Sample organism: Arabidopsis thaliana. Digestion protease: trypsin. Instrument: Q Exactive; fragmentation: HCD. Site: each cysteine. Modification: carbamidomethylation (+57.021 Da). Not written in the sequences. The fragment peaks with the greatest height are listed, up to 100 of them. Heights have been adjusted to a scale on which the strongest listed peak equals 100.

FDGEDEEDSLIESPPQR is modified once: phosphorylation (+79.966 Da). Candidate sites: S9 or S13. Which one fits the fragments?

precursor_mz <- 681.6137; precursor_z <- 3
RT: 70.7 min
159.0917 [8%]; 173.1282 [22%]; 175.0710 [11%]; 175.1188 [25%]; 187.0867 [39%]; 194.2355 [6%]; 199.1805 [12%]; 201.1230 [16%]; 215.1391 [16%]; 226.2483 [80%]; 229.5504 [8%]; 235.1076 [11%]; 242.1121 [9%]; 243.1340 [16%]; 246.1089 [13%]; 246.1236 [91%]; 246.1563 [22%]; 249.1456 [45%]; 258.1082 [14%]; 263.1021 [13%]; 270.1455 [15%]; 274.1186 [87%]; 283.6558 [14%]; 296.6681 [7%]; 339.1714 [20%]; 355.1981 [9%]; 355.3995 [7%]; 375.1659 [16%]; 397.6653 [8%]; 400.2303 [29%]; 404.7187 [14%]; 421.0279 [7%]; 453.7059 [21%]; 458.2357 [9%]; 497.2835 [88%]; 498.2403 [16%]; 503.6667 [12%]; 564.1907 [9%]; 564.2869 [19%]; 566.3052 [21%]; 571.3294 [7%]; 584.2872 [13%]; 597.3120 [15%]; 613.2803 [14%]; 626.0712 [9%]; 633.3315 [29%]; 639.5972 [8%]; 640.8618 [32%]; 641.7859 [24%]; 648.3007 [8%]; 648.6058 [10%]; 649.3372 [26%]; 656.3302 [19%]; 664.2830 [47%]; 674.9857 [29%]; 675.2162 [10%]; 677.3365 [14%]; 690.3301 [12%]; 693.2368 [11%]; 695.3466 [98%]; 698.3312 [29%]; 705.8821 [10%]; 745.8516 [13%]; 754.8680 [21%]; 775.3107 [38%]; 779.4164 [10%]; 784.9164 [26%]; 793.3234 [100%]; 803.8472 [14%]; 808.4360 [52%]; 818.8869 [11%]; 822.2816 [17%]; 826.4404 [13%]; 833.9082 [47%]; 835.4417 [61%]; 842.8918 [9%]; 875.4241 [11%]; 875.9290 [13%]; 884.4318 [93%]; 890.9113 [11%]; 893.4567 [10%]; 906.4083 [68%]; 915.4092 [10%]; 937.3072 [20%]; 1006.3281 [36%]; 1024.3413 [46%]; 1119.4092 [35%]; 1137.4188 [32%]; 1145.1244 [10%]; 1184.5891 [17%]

The ions y5 at 664.2830, y6 at 793.3234 and y7 at 906.4083 fit S13 and not S9. The modification resides on S13; written in full, FDGEDEEDSLIES[+79.9663]PPQR.

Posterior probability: 0.99
Ions assigned: int. SL-CO at 173.13, y1 at 175.12, int. SL at 201.12, int. IE-CO at 215.14, a2 at 235.11, int. IE at 243.13, y4^2 at 249.15, b2 at 263.10, y5-H3PO4^2 at 283.66, y3 at 400.23, y7-H3PO4^2 at 404.72, y7^2 at 453.71, y4 at 497.28, b5 at 564.19, y5-H3PO4 at 566.31, y5 at 664.28, b6 at 693.24, y6-H3PO4 at 695.35, y6-H2O at 775.31, y6 at 793.32, y7-H3PO4 at 808.44, b7 at 822.28, y7 at 906.41, b8 at 937.31, b9-H2O at 1006.33, b9 at 1024.34, b10-H2O at 1119.41, b10 at 1137.42